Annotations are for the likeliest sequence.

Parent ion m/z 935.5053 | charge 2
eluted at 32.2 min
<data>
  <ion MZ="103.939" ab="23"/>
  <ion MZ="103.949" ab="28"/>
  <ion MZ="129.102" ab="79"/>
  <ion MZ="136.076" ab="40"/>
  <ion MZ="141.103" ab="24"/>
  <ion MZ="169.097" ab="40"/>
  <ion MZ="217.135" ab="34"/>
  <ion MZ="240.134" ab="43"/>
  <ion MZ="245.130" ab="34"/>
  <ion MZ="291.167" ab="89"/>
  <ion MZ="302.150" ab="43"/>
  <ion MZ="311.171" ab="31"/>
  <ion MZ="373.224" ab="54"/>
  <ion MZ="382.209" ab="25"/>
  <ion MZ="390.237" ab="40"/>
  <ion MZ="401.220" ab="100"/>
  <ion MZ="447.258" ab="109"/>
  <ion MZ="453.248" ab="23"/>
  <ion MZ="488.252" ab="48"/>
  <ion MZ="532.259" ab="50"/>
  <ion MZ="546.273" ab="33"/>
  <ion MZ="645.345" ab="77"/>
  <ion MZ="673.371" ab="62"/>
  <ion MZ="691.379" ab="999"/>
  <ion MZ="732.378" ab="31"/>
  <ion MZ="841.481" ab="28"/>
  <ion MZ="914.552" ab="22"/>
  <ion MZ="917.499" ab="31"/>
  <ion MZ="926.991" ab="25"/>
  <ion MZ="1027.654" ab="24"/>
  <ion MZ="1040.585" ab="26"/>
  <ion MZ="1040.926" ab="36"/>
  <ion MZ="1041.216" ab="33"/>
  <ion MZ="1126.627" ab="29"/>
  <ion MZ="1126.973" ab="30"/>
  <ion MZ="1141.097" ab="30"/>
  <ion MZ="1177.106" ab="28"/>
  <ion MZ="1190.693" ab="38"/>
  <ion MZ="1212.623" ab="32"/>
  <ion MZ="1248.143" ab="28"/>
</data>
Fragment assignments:
914.552: y9+
1190.693: y11+ +YL
926.991: precursor-NH3++
136.076: imm Y
Proposed sequence: DDLAQHYLAKEGIVAAR
Assignment confidence: low

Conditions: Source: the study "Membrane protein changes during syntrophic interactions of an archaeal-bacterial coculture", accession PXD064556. Organisms in this study: Nitratidesulfovibrio vulgaris str. Hildenborough and Methanococcus maripaludis S2. Sample details: treatment: monoculture; material: whole cells; medium: CCMA medium, anaerobic, 37 °C; time: stationary phase. The protease here was trypsin. Instrument: Orbitrap Exploris 480, HCD.